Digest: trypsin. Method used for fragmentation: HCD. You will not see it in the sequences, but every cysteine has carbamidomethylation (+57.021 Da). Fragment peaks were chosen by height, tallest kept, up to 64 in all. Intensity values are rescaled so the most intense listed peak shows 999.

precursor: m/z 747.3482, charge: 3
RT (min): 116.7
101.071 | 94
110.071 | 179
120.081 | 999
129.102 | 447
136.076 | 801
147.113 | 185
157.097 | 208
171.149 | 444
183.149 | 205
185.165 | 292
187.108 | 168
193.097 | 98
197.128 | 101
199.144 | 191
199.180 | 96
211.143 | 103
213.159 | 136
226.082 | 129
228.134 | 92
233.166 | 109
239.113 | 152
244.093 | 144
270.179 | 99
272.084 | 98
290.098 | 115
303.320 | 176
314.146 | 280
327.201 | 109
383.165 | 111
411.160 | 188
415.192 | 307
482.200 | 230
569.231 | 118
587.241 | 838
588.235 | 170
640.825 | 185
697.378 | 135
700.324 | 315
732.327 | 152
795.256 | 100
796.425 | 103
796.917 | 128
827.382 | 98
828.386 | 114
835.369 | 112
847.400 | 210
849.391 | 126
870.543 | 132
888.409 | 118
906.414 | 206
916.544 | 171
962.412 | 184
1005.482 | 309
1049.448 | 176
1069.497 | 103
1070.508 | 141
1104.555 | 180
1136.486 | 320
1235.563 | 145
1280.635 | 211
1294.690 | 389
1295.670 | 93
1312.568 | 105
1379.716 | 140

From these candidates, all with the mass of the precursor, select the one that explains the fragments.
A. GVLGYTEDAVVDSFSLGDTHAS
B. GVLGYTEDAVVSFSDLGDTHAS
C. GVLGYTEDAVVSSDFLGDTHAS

Chosen: C (GVLGYTEDAVVSSDFLGDTHAS). The counts of b and y ions that match are 13 for A, 14 for B and 16 for C.

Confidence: 0.99
Annotated peaks:
  314.146 y3
  415.192 y4
  587.241 y6
  700.324 y7
  847.400 y8
  962.412 y9
  1049.448 y10
  1136.486 y11
  1235.563 y12
  157.097 b2
  270.179 b3
  327.201 b4
  835.369 b8
  906.414 b9
  1005.482 b10
  1104.555 b11
  569.231 y6-H2O
  888.409 b9-H2O
  129.102 a2
  171.149 int. VV-CO
  185.165 int. VL-CO
  187.108 int. VS
  199.144 int. VV
  213.159 int. VL
  239.113 int. TH
  290.098 int. SSD
  411.160 int. GDTH
  110.071 immonium H
  120.081 immonium F
  136.076 immonium Y